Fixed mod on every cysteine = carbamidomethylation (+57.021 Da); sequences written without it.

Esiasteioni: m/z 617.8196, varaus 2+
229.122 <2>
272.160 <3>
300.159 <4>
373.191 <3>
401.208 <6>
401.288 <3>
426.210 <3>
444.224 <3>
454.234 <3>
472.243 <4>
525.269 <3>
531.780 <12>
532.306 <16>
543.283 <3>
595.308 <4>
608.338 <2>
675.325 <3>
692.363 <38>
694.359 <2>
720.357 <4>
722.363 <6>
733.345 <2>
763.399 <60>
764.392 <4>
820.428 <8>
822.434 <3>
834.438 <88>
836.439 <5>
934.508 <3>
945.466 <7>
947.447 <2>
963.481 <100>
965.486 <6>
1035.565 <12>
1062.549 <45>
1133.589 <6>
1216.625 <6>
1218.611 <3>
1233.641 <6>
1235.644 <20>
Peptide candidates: {"TAVEAACMLLR": 0.99}
PTMs: only the fixed ones | Formula: C51H91N15O16S2 | Calculated monoisotopic mass: 1233.6210 Da | Precursor mass error: +3.0 ppm | Explained intensity: 76% | Bond coverage: 8 of 10 | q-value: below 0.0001 | Neutral mass: 1233.625 Da
Explained peaks:
229.122 <2> "internal VE"
272.160 <3> "b3"
300.159 <4> "internal AVE"
373.191 <3> "n/a"
401.208 <6> "b4"
401.288 <3> "y3"
426.210 <3> "n/a"
444.224 <3> "n/a"
454.234 <3> "b5-18"
472.243 <4> "b5"
525.269 <3> "b6-18"
531.780 <12> "y9^2"
532.306 <16> "n/a"
543.283 <3> "b6"
595.308 <4> "n/a"
608.338 <2> "n/a"
675.325 <3> "n/a"
692.363 <38> "y5"
694.359 <2> "n/a"
720.357 <4> "n/a"
722.363 <6> "n/a"
733.345 <2> "n/a"
763.399 <60> "y6"
764.392 <4> "n/a"
820.428 <8> "n/a"
822.434 <3> "n/a"
834.438 <88> "y7"
836.439 <5> "n/a"
934.508 <3> "n/a"
945.466 <7> "y8-18"
947.447 <2> "b9"
963.481 <100> "y8"
965.486 <6> "n/a"
1035.565 <12> "n/a"
1062.549 <45> "y9"
1133.589 <6> "y10"
1216.625 <6> "n/a"
1218.611 <3> "n/a"
1233.641 <6> "n/a"
1235.644 <20> "n/a"

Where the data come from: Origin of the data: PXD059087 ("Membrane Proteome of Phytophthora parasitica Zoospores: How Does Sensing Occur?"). Species of origin: Phytophthora nicotianae. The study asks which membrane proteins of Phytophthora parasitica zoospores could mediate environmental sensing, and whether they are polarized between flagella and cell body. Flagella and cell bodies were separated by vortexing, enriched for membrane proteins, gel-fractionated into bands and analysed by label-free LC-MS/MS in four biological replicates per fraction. Sample conditions: material: zoospore flagella membrane fraction; time: zoospore stage; medium: V8 liquid medium, then 2% water agar for 7 days, zoospores released in water; extract: membrane-enriched (Mem-PER), SDS-PAGE gel band in-gel tryptic digest. Peptides were generated by digestion with trypsin. The data come from timsTOF Pro.